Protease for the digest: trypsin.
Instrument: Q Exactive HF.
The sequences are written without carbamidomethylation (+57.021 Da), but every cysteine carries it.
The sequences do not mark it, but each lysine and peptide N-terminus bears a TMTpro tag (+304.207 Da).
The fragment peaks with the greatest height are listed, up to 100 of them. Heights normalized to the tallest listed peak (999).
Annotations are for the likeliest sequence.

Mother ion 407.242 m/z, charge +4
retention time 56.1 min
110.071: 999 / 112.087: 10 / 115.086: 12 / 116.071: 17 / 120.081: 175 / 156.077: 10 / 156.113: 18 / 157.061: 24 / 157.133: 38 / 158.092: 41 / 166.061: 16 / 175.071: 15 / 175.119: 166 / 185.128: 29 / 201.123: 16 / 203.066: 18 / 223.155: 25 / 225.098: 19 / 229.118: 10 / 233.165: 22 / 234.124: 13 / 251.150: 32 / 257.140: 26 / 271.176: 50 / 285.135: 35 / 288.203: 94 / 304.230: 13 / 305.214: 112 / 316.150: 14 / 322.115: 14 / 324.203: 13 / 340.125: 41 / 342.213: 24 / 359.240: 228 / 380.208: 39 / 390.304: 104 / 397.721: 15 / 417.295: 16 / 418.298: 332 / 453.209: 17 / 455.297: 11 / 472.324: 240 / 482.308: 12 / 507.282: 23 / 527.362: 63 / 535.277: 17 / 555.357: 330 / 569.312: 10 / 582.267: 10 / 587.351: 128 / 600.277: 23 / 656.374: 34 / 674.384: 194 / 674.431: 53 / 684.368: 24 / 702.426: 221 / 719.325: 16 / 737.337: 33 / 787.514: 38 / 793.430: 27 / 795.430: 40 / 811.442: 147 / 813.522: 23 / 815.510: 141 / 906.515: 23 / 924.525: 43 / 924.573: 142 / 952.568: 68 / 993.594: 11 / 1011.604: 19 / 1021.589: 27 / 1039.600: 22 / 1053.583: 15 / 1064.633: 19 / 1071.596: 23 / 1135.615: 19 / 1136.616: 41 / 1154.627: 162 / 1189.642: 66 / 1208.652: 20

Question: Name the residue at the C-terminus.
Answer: It is arginine (R).

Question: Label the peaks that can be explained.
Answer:
175.119: y1
288.203: y2
359.240: y3
472.324: y4
587.351: y5
674.384: y6
811.442: y7
924.525: y8
1071.596: y9
1208.652: y10
418.298: b1
555.357: b2
702.426: b3
815.510: b4
952.568: b5
1039.600: b6
1154.627: b7
158.092: y1-17
271.176: y2-17
342.213: y3-17
455.297: y4-17
656.374: y6-18
793.430: y7-18
906.515: y8-18
1053.583: y9-18
1021.589: b6-18
1136.616: b7-18
390.304: a1
527.362: a2
674.431: a3
787.514: a4
924.573: a5
1011.604: a6
157.133: int LA-28
175.071: int SD-28
185.128: int LA
201.123: int DL-28
203.066: int SD
223.155: int LH-28
225.098: int HS
229.118: int DL
251.150: int LH
257.140: int HF-28
285.135: int HF
316.150: int SDL
322.115: int HSD-18
340.125: int HSD
453.209: int LHSD
535.277: int HFLH
110.071: H immonium
112.087: R-17 immonium
120.081: F immonium
305.214: whole tag

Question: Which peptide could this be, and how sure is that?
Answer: LHFLHSDLALR (0.99)

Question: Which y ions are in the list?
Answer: y1, y2, y3, y4, y5, y6, y7, y8, y9 and y10.

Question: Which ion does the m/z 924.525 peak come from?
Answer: What appears at m/z 924.525 is y8, namely the last 8 residues (LHSDLALR), charge 1+.

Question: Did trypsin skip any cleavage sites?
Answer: It has none.